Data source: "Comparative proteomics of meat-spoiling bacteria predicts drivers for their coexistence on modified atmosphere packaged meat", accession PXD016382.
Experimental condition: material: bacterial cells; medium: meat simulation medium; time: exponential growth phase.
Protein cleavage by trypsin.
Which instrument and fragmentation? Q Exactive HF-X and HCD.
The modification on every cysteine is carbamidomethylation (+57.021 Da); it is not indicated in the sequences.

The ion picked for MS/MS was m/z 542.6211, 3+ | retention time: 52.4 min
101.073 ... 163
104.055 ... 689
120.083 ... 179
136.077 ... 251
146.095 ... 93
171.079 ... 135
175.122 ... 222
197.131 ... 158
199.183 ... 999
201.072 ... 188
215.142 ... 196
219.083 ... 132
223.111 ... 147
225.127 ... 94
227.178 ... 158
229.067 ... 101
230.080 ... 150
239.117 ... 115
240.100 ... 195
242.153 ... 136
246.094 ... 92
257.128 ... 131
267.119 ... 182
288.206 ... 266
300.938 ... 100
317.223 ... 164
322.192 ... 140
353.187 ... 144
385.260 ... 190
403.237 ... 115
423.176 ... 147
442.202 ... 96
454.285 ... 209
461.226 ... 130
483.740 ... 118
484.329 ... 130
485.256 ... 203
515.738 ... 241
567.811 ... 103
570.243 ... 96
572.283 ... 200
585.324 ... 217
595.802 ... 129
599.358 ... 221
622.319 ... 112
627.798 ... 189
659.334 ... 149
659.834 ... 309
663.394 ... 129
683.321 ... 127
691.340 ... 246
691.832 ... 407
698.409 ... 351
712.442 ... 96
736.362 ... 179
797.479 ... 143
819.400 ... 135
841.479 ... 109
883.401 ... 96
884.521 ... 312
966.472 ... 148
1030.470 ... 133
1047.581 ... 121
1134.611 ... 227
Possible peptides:
1. LIQQLFM[+15.9949]NHYFR 0.99
Calculated mass: 1624.8184 Da; Intensity explained: 42%; Protein match: Glycerol-3-phosphate dehydrogenase [NAD(P)+] (gpsA, A0AAW9K1S8); Protein positions: 165-176; Residues whose order the peaks leave open: none
Assigned peaks: immonium Q (101.073); immonium M (104.055); immonium F (120.083); immonium Y (136.077); y1 (175.122); a2 (199.183); b2 (227.178); y2 (322.192); y6^2 (442.202); y7-64^2 (483.740); y3 (485.256); y7^2 (515.738); y8^2 (572.283); y4 (622.319); y9-17^2 (627.798); y10-17^2 (691.832); y5 (736.362); y6-64 (819.400); y6 (883.401); y7-64 (966.472); y7 (1030.470)